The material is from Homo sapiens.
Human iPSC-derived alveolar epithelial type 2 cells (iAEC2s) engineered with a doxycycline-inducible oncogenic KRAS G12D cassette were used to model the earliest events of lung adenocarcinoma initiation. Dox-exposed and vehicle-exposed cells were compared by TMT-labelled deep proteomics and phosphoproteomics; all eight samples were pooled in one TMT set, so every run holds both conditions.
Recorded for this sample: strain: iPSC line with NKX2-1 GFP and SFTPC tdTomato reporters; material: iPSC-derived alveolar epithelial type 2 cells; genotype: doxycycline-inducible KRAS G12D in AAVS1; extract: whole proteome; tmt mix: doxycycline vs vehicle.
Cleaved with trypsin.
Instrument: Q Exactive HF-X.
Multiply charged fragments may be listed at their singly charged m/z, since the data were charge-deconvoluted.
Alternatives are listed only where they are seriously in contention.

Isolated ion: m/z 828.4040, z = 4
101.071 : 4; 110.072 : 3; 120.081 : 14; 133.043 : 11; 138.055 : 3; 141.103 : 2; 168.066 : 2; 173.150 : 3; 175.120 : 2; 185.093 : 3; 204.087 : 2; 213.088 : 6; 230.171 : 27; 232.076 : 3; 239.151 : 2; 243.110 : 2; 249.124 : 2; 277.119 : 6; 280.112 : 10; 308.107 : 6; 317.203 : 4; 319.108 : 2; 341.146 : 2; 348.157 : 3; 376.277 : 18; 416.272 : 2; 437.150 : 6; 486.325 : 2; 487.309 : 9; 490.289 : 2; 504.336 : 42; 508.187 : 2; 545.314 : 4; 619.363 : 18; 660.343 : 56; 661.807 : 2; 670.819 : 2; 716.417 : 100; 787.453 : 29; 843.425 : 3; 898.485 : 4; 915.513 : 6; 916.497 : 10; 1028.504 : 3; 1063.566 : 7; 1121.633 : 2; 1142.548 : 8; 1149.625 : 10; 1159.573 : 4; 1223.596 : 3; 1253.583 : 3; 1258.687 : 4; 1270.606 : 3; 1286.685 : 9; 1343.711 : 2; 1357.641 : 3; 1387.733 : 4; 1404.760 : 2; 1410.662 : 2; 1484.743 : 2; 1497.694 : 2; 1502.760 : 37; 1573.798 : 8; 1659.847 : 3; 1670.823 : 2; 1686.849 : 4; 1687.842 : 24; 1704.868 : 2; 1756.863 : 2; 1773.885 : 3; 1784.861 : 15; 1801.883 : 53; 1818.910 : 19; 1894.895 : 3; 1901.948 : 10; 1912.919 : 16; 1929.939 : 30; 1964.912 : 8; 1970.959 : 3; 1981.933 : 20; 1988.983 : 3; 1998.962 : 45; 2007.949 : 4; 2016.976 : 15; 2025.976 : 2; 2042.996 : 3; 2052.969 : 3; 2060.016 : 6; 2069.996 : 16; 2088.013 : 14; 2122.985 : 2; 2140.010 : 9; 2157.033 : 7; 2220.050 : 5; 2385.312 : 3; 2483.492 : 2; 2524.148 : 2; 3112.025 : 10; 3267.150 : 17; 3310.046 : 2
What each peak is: 376.28 is y1 +K[TMT6plex] | 504.34 is y2 +Q | 619.36 is y3 +D | 716.42 is y4 +P | 787.45 is y5 +A | 916.50 is y6 +E | 1063.57 is y7 +F | 1223.60 is y8 +C[Carbamidomethyl] | 1497.69 is y24++ | 317.20 is b1 +[TMT6plex]-S | 416.27 is b2 +V | 545.31 is b3 +E | 660.34 is b4 +D | 915.51 is b6 +VR | 1149.63 is b8 +PH | 1286.69 is b9 +H | 1387.73 is b10 +T | 1502.76 is b11 +D | 1573.80 is b12 +A | 1687.84 is b13 +N | 1801.88 is b14 +N | 1929.94 is b15 +Q | 2016.98 is b16 +S | 2088.01 is b17 +A | 2524.15 is b20 +C[Carbamidomethyl]FE | 486.33 is y2-H2O | 487.31 is y2-NH3 | 898.49 is b6-NH3 | 1484.74 is b11-H2O | 1670.82 is b13-NH3 | 1784.86 is b14-NH3 | 1912.92 is b15-NH3 | 1998.96 is b16-H2O | 2070.00 is b17-H2O | 1253.58 is b20-H2O++ | 1121.63 is a8 | 1258.69 is a9 | 1659.85 is a13 | 1773.89 is a14 | 1901.95 is a15 | 1988.98 is a16 | 2060.02 is a17 | 185.09 is int PD-CO | 213.09 is int PD | 232.08 is int AC[Carbamidomethyl] | 243.11 is int NQ | 249.12 is int FE-CO | 277.12 is int FE | 280.11 is int C[Carbamidomethyl]F-CO | 308.11 is int C[Carbamidomethyl]F | 319.11 is int SAC[Carbamidomethyl] | 341.15 is int PDQ | 348.16 is int FEA | 437.15 is int C[Carbamidomethyl]FE | 490.29 is int VRPH | 508.19 is int AC[Carbamidomethyl]FE | 101.07 is Q immonium | 110.07 is H immonium | 120.08 is F immonium | 133.04 is C(cam) immonium | 230.17 is whole tag
Best candidate: [TMT6plex]-SVEDVRPHHTDANNQSAC[Carbamidomethyl]FEAPDQK[TMT6plex]
P(correct): 99%
Formula: C133[13C]8H218N40[15N]2O48S
Mass error: +0.9 ppm
Backbone bonds with an ion: 22 of 24
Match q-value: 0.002
Source protein: Protein PRRC2C (PRRC2C, Q9Y520)
Protein's organism: Homo sapiens
Measured neutral mass: 3309.587 Da
Order taken from the database: V5-R6, P7-H8